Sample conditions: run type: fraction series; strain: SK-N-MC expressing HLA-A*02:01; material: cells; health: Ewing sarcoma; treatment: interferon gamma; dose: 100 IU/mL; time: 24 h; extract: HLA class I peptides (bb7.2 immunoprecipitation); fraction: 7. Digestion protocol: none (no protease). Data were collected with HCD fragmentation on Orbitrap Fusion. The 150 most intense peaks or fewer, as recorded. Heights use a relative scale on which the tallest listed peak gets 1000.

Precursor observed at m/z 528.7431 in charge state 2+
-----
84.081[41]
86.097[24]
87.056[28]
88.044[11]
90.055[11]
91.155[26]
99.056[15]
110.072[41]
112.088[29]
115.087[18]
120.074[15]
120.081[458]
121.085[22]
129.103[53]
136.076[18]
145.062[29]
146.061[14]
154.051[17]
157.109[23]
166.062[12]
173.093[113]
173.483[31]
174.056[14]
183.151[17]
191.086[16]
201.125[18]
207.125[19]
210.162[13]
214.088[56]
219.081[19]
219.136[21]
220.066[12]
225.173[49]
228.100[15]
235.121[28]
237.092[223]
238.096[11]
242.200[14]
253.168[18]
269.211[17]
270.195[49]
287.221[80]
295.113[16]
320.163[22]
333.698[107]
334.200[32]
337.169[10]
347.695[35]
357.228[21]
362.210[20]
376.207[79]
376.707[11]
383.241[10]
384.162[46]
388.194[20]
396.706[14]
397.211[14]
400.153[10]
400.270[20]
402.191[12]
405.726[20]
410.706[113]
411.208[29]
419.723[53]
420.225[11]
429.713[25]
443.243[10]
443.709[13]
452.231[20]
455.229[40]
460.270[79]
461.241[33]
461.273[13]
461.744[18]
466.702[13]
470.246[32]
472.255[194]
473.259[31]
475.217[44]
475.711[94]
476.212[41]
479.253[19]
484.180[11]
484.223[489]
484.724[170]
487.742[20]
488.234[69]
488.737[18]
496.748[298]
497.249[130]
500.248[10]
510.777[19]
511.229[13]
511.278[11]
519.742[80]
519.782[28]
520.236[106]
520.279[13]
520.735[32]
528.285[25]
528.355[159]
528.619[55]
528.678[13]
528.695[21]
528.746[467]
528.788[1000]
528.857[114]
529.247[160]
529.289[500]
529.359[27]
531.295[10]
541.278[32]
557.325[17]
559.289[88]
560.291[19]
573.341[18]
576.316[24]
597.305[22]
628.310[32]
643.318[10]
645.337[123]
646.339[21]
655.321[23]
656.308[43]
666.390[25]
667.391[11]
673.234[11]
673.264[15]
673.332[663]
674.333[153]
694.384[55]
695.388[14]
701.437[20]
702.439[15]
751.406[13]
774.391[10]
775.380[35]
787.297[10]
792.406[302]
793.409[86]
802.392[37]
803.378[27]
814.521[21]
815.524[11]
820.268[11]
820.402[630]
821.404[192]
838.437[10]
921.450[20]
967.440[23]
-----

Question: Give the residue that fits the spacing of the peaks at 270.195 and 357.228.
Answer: The gap comes to 87.033. The residue that fits is serine (S), residue mass 87.032.

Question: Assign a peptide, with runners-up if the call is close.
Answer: RLSDSNFM[+15.9949]A [secure, 99%]

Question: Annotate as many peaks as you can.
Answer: y(1) (90.055) | y(2) (237.092) | y(3) (384.162) | y(7) (787.297) | b(2) (270.195) | b(3) (357.228) | b(4) (472.255) | b(5) (559.289) | b(6) (673.332) | b(6)^2 (337.169) | b(7) (820.402) | b(7)^2 (410.706) | b(8) (967.440) | b(8)^2 (484.223) | y(2)-CH4SO (173.093) | y(2)-H2O (219.081) | y(3)-CH4SO (320.163) | b(2)-NH3 (253.168) | b(4)-NH3 (455.229) | b(5)-H2O (541.278) | b(6)-H2O (655.321) | b(6)-NH3 (656.308) | b(7)-H2O (802.392) | b(7)-NH3 (803.378) | b(7)-NH3^2 (402.191) | b(8)-H2O^2 (475.217) | b(8)-NH3^2 (475.711) | a(2) (242.200) | a(5) (531.295) | a(6) (645.337) | a(7) (792.406) | p-CH4SO^2 (496.748) | p-H2O^2 (519.742) | p-NH3^2 (520.236) | p^2 (528.746) | internal-LS (201.125) | internal-FM[+15.9949] (295.113) | immonium L/I (86.097) | immonium N (87.056) | immonium R-NH3 (112.088) | immonium F (120.081) | immonium F 13C (121.085) | y(2) 13C (238.096) | b(7)^2 13C (411.208) | b(4) 13C (473.259) | b(8)-NH3^2 13C (476.212) | b(8)^2 13C (484.724) | p-CH4SO^2 13C (497.249) | p-NH3^2 13C (520.735) | p^2 13C (529.247) | b(5) 13C (560.291) | a(6) 13C (646.339) | b(6) 13C (674.333) | a(7) 13C (793.409) | b(7) 13C (821.404)

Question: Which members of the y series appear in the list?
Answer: y1, y2, y3 and y7.